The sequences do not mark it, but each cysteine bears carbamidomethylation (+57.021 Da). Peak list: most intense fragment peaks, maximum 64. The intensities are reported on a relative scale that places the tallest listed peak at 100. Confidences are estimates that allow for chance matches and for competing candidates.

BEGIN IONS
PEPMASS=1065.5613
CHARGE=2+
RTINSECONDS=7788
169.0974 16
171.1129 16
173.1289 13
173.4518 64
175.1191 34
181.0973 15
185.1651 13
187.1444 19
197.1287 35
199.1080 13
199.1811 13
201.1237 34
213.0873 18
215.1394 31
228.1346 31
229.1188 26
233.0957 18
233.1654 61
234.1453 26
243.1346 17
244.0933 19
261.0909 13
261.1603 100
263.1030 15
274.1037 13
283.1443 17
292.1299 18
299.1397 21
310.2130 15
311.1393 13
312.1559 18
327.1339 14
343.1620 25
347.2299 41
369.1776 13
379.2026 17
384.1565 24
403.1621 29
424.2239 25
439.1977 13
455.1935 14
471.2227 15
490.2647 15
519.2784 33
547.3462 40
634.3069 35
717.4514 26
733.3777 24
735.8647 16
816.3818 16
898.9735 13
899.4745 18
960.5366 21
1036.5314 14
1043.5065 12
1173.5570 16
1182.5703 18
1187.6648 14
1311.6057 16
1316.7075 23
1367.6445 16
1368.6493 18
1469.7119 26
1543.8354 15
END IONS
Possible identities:
#1 IFYYGAVENLNEAVSILSK [99%]
Calculated mass: 2129.1045 Da | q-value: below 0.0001 | Source protein: Polyprenyl synthetase (HMPREF0397_1654, D5REL9) | Species: Fusobacterium nucleatum | Order not shown by the fragments: I1-F2, G5-V7, N9-L10, N11-E12, A13-V14, S15-I16, S18-K19
Marked peaks: int(GAV) = 228.1346, a2 = 233.1654, y2 = 234.1453, b2 = 261.1603, int(YGA) = 292.1299, int(VEN) = 343.1620, y3 = 347.2299, int(YYG) = 384.1565, b3 = 424.2239, int(YYGA) = 455.1935, int(ENLN) = 471.2227, y5 = 547.3462, y7 = 717.4514, y9 = 960.5366, y11 = 1187.6648, y12 = 1316.7075, y15 = 1543.8354

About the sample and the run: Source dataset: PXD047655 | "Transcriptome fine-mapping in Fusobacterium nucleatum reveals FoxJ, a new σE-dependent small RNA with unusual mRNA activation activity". The sample was sourced from Fusobacterium nucleatum subsp. nucleatum ATCC 23726. Sample details: strain: ATCC 23726; material: cells; genome: NZ_CP028109.1. Peptides were generated by digestion with trypsin. Fragmentation: HCD; instrument: Orbitrap Fusion.